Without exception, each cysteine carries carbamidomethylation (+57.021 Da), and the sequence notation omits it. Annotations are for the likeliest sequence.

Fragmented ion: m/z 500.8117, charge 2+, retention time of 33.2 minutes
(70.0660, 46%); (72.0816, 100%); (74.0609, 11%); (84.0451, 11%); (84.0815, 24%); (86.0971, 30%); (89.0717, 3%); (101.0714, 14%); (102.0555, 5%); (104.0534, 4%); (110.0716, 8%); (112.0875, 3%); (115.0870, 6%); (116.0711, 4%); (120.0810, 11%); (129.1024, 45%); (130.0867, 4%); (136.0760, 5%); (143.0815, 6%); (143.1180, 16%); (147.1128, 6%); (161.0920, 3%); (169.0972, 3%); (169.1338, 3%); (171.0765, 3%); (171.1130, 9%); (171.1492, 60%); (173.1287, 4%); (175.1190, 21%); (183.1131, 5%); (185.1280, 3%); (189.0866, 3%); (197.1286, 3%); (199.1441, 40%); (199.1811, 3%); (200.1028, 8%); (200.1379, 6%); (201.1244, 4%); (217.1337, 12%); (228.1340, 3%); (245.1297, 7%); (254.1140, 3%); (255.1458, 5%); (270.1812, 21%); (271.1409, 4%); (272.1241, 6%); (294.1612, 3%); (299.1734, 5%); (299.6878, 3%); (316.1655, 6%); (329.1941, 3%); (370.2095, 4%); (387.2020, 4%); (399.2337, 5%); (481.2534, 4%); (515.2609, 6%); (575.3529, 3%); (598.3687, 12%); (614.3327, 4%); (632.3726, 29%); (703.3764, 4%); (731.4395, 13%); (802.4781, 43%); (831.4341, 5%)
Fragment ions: y1 +R = 175.12, y5 = 575.35, y6 +G = 632.37, y7 +V = 731.44, y8 +A = 802.48, b2 +VV = 199.14, b3 +A = 270.18, a2 = 171.15, VA-CO internal = 143.12, VA internal = 171.11, TV-CO internal = 173.13, TV-H2O internal = 183.11, TV internal = 201.12, AVG internal = 228.13, imm. V = 72.08, imm. T = 74.06, imm. R-NH3 = 112.09
Proposed peptide: VVAVGTTVVR
Est. probability: 0.99
PTMs: none
Elemental formula: C44H81N13O13
Theoretical neutral mass: 999.6077 Da
Matched intensity: 51%
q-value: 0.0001
Precursor neutral mass: 999.609 Da
Order taken from the database: T6-V9

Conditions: The sample is from Myxococcus xanthus DK 1622. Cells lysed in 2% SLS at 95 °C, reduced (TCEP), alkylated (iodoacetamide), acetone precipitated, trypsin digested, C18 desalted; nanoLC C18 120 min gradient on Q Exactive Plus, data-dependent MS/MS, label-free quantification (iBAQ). Recorded for this sample: strain: DK1622 derivative. The peptides come from proteins digested with trypsin.